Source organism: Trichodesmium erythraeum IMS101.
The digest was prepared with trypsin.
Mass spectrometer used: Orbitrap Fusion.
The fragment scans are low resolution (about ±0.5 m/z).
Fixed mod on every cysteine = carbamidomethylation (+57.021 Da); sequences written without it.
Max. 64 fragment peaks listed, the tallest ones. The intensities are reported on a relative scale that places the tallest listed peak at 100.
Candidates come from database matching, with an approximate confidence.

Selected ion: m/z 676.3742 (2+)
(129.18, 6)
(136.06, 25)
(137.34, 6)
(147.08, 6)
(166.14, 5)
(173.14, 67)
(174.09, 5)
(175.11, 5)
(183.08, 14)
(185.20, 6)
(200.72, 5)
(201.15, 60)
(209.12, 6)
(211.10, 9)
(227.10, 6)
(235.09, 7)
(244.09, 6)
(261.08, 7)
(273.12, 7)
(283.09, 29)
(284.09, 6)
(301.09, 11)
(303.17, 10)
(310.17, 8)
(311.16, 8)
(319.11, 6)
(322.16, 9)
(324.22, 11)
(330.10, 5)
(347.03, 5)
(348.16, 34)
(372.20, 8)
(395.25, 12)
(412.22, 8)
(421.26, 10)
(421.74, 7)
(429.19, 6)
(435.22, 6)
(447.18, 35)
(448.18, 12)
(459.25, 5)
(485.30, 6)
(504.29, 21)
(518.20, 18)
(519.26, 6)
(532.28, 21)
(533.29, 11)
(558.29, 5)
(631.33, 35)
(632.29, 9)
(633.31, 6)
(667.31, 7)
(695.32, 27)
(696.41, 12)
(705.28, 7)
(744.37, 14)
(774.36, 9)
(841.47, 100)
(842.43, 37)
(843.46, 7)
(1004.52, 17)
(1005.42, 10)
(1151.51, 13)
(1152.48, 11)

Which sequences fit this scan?
SIFYPILAHYK (near certain)

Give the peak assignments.
136.06: immonium Y
147.08: y1
173.14: a2
183.08: b2-H2O
201.15: b2
310.17: y2
330.10: b3-H2O
348.16: b3
421.26: y7²⁺
429.19: y3-H2O
447.18: y3
448.18: y3 iso1
518.20: y4
519.26: y4 iso1
631.33: y5
632.29: y5 iso1
667.31: prec-H2O²⁺
744.37: y6
841.47: y7
842.43: y7 iso1
1004.52: y8
1005.42: y8 iso1
1151.51: y9
1152.48: y9 iso1

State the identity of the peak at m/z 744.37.
m/z 744.37 corresponds to y6, i.e. the last 6 residues (ILAHYK), charge 1+.

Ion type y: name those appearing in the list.
y1, y2, y3, y4, y5, y6, y7, y8 and y9.

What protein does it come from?
Polysaccharide pyruvyl transferase domain-containing protein (Tery_3237, Q10ZH2), residues 242 to 252.